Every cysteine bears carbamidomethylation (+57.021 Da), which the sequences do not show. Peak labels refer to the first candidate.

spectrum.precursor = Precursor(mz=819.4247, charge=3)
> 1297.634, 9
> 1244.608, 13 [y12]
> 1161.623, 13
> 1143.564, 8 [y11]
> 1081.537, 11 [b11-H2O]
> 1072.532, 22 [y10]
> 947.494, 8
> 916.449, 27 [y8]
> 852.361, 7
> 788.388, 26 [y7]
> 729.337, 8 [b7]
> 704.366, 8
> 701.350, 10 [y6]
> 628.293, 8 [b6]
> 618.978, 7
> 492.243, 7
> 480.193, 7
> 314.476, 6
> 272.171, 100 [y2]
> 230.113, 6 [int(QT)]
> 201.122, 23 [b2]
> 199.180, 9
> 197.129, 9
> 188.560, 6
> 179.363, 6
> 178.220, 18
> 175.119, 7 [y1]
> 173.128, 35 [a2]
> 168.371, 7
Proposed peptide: SISDPQTLASVLTAGVQSSLNDPR (0.90)
Chemical formula: C103H174N30O39; Monoisotopic mass: 2455.2554 Da; Precursor mass error: -1.3 ppm; Cleavages seen: 11 of 23; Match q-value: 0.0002; From protein: Retinol-binding protein 3 (RBP3, P10745); Location: 63-86; Species: Homo sapiens; Order not fixed by the main ion series: S1-I2, S3-Q6, L8-L12, G15-V16, S19-D22

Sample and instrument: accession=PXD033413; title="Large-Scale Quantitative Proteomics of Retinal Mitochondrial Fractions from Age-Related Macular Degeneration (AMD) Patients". The sample derives from Homo sapiens. Sample conditions: material: retinal pigment epithelium, organelle-enriched fraction; clinical group: early AMD (Minnesota Grading System stage 2). Digestion enzyme: trypsin. The mass spectrometer was Orbitrap Fusion Lumos.